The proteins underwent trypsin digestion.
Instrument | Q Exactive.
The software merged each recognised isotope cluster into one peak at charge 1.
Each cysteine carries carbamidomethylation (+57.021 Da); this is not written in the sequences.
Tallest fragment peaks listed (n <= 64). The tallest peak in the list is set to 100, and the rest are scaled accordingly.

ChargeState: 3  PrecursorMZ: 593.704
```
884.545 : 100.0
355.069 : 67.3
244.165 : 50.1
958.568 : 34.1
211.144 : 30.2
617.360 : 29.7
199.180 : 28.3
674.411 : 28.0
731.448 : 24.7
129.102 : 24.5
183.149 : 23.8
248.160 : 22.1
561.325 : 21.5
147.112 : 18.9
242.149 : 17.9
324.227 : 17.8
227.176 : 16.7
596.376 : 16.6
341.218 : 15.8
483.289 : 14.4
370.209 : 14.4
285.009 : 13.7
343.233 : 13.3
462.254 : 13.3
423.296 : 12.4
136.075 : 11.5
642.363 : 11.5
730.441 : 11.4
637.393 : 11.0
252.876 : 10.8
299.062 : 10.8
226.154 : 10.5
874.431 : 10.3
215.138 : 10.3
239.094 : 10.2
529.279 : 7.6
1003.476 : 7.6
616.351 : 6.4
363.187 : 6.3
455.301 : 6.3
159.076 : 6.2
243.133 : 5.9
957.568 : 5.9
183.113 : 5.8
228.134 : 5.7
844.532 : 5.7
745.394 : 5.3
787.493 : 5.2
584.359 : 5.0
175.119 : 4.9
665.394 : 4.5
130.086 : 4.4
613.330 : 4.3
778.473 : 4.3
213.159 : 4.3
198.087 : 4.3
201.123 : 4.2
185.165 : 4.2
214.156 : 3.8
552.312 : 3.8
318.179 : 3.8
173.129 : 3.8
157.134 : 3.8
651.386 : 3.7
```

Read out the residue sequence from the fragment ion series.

Given a precursor m/z of 593.704 and a charge of 3+, the neutral mass equals 1778.090 Da.

The y ladder begins at 19.018 (water plus a proton) and is read from the C-terminus:
y1 147.112: +128.094 = K
y2 248.160: +101.048 = T
y3 363.187: +115.027 = D
y4 462.254: +99.067 = V
y5 561.325: +99.071 = V
y6 674.411: +113.086 = L/I
y7 787.493: +113.082 = L/I
y8 884.545: +97.052 = P
Spacing between the final y ion and MH+: 894.55 = a gap, left open

The b ions, taken from the N-terminus, build up from a proton (1.007):
b2 242.149: +241.142 = perhaps L/I + Q (order unknown)
b3 370.209: +128.060 = Q
b4 483.289: +113.080 = L/I
b5 596.376: +113.087 = L/I

Joining the ladders at b 596.376 and y 884.545: 299.18 = a gap, left open

So far the sequence reads (241.142 Da)QLL(299.18 Da)PLLVVDTK, with masses in place of the unread parts. Each L may be isoleucine.

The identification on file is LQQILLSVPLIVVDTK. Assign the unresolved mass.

- LQ: calculated 241.143, observed 241.142
- LSV: calculated 299.185, observed 299.18
Calculated mass 1778.092 Da; observed 1778.090 Da.

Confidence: 99%
Assignments: 147.112 y1, 248.160 y2, 363.187 y3, 462.254 y4, 561.325 y5, 674.411 y6, 787.493 y7, 884.545 y8, 242.149 b2, 370.209 b3, 483.289 b4, 596.376 b5, 129.102 y1-18, 130.086 y1-17, 214.156 a2, 324.227 internal-PLI, 423.296 internal-VPLI, 637.393 internal-PLIVVD